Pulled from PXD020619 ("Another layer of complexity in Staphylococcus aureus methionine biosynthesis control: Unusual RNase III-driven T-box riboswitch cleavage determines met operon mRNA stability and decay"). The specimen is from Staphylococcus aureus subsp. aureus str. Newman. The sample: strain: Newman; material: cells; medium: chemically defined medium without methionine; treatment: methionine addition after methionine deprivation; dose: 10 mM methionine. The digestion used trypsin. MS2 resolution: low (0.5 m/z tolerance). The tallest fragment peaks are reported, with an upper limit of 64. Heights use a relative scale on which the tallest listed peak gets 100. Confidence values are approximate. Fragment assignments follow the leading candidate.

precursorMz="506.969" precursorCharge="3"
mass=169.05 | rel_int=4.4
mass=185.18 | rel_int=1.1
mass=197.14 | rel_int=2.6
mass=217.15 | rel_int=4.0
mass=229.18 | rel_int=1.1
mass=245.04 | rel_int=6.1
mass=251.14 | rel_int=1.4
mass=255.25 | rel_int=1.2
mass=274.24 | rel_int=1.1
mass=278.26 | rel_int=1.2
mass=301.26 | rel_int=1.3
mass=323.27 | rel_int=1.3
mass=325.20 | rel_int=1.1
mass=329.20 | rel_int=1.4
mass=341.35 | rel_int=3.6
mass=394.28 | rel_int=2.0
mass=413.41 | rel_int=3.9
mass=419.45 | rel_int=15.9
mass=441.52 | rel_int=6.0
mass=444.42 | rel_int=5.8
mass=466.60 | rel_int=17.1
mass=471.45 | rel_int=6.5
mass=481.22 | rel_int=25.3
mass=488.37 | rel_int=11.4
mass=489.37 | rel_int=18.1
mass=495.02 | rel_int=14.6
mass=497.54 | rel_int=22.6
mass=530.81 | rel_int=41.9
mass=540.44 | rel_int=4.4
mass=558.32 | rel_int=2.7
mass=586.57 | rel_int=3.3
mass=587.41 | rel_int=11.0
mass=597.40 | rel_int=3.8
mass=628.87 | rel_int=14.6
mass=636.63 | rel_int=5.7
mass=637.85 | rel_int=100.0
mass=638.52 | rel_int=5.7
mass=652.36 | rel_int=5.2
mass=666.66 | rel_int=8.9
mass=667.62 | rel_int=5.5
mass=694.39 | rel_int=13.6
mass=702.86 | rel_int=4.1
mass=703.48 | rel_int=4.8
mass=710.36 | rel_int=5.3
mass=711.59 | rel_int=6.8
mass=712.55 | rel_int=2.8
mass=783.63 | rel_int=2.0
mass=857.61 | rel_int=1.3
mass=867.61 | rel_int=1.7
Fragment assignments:
mz,ion
637.85,y11^2
530.81,y9^2
481.22,y8^2 or b9-18^2
628.87,y11-18^2
694.39,y12-18^2
587.41,y10^2
245.04,b2
703.48,y12^2
217.15,a2
597.40,b6-18
558.32,b5
394.28,y3-17
Proposed peptide: LMTIVGTR(+10)PEIIR(+10) (99%)
Chemical formula: C54[13C]12H119N11[15N]8O18S
Calculated monoisotopic mass: 1517.8867 Da
Explained intensity: 53%
Bonds covered: 5 of 12
Species: Staphylococcus aureus
Measured neutral mass: 1517.885 Da
Residues the ladder does not order: G6-R13